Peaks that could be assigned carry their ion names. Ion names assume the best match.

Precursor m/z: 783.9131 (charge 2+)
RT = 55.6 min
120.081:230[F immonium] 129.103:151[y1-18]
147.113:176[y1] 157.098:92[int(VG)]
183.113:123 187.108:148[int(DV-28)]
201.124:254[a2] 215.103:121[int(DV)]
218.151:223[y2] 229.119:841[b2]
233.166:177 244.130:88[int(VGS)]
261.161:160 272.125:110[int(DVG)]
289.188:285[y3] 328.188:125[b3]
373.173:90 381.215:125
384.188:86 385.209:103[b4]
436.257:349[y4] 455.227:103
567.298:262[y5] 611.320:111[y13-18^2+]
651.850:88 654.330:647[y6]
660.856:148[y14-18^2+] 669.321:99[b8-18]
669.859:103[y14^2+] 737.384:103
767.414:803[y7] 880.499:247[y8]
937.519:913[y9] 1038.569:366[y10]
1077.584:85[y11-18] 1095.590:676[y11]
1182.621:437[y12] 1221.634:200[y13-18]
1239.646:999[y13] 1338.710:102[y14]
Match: LDVGSGTGILSMFAAK
Reliability: very high, 99%
Other candidates: none
Formula: C69H115N17O22S | Theoretical neutral mass: 1565.8123 Da | Explained intensity: 90% | Bonds covered: 14 of 15 | From protein: Protein arginine N-methyltransferase 8 (PRMT8, Q9NR22) | Residues: 116-131 | Protein's organism: Homo sapiens | Precursor neutral mass: 1565.812 Da

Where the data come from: Sample source (organism): Homo sapiens. Dissociation method: HCD.